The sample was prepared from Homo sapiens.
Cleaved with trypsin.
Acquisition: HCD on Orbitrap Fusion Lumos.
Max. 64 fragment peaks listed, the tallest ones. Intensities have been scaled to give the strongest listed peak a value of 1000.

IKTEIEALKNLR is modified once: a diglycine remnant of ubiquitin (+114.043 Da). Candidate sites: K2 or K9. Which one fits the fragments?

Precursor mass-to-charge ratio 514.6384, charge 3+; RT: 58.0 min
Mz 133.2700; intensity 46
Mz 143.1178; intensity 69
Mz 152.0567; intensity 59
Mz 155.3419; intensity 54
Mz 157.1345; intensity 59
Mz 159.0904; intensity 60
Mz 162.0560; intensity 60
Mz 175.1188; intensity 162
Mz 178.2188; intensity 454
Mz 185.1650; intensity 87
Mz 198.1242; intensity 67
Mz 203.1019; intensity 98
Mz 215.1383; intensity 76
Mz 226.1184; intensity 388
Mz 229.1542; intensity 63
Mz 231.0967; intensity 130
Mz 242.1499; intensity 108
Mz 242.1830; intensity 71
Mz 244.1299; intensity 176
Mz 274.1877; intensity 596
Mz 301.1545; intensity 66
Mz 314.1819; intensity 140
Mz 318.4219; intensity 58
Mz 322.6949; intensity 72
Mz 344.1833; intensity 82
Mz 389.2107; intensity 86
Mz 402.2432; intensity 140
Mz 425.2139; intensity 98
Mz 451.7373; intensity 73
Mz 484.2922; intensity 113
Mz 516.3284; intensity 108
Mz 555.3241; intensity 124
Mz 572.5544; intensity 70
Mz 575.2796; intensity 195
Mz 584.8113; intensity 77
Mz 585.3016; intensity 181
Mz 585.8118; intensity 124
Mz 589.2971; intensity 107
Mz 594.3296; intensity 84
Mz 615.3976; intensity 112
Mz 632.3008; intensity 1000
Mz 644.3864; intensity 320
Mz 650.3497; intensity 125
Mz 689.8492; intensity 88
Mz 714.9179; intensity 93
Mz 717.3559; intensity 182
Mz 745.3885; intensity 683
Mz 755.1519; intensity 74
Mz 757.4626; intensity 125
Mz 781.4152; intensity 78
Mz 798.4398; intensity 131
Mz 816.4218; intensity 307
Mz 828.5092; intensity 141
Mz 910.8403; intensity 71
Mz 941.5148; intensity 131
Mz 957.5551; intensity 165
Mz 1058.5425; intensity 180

The site is K9, and the peptide is written IKTEIEALK(+114.04)NLR. Ion evidence (y(4) at 644.3864, y(6) at 828.5092 and y(7) at 957.5551) fits K9, not K2.

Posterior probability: 99%
Fragment annotation:
mz,ion
175.1188,y(1)
242.1830,b(2)
314.1819,y(4)-NH3++
322.6949,y(4)++
402.2432,y(3)
644.3864,y(4)
714.9179,y(11)++
757.4626,y(5)
828.5092,y(6)
957.5551,y(7)